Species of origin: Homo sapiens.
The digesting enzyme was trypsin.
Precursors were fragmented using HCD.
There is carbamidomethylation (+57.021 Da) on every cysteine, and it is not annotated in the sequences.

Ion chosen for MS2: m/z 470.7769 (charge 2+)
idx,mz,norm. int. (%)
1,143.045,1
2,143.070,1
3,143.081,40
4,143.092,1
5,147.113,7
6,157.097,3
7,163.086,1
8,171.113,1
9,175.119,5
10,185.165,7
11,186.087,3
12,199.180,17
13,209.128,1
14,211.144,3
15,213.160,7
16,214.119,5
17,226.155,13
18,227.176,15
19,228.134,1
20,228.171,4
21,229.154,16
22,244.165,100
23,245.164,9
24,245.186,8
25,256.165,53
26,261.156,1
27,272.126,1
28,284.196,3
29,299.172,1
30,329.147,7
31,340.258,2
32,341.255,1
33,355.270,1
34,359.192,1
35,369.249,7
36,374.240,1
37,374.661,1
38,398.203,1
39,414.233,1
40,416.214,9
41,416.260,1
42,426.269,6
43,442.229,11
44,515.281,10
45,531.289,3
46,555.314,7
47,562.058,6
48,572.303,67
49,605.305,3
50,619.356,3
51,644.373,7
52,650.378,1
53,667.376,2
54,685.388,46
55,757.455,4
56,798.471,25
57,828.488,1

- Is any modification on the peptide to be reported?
  The answer is yes: carbamylation on the N-terminus.

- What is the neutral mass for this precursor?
  In daltons, 939.539, from (m/z − 1.00728) × 2.

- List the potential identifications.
  [+43.0058]-VLLGVGDPK, confident

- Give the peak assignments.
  {"143.081": "b1", "147.113": "y1", "157.097": "internal GV", "171.113": "internal LG", "199.180": "internal LL-CO", "214.119": "internal GVG", "226.155": "y2-H2O", "227.176": "internal LL", "228.171": "a2", "244.165": "y2", "256.165": "b2", "272.126": "internal VGD", "284.196": "internal LLG", "329.147": "internal GVGD", "341.255": "a3", "359.192": "y3", "369.249": "b3", "398.203": "y4-H2O", "416.214": "y4", "426.269": "b4", "515.281": "y5", "572.303": "y6", "667.376": "y7-H2O", "685.388": "y7", "798.471": "y8"}

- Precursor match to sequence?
  From the calculated m/z, 470.7767, an error of +0.3 ppm follows.

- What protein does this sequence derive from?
  Nucleolar protein 56 (NOP56, O00567), residues 91 to 99.